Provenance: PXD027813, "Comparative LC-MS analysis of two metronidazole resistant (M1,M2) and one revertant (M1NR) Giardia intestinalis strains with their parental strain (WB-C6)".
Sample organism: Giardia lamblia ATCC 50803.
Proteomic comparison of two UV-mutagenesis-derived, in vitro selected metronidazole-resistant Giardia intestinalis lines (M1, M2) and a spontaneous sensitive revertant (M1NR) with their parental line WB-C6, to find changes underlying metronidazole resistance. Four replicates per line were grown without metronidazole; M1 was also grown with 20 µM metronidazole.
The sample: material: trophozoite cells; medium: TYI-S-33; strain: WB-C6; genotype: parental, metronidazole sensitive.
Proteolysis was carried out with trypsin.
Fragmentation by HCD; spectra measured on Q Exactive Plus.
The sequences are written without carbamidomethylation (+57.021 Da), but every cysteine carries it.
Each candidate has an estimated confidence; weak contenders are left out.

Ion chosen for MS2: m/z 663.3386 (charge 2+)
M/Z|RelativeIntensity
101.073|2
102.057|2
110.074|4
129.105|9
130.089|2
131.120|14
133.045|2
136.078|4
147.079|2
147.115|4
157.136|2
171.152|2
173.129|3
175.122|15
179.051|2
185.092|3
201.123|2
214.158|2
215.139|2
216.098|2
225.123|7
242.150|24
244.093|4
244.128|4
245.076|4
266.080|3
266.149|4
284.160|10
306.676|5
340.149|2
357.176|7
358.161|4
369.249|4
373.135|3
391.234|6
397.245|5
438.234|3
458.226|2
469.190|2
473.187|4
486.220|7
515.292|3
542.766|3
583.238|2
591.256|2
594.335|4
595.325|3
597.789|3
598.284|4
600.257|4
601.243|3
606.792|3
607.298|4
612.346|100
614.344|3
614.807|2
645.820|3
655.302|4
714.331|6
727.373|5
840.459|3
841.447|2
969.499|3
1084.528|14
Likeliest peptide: LQDELDPPKDR
Certainty: confident
Mods: none; Monoisotopic mass: 1324.6623 Da; Precursor mass error: +0.3 ppm; Cleavages seen: 8 of 10; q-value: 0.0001; Protein's organism: Giardia intestinalis; Neutral mass: 1324.663 Da; Order not fixed by the main ion series: P8-D10
Explained peaks: 175.12 y1 | 214.16 a2 | 216.10 internal QD-CO | 225.12 b2-NH3 | 242.15 b2 | 244.09 internal QD | 244.13 internal KD | 245.08 internal DE | 306.68 y5 2+ | 340.15 b3-NH3 | 357.18 b3 | 358.16 internal DEL | 373.14 internal QDE | 438.23 internal DPPK | 458.23 a4 | 469.19 b4-NH3 | 473.19 internal DELD | 486.22 b4 | 515.29 y4 | 542.77 y9 2+ | 594.34 y5-H2O | 595.33 y5-NH3 | 597.79 y10-H2O 2+ | 598.28 y10-NH3 2+ | 606.79 y10 2+ | 607.30 y10 2+ isotope | 612.35 y5 | 714.33 b6 | 727.37 y6 | 840.46 y7 | 969.50 y8 | 1084.53 y9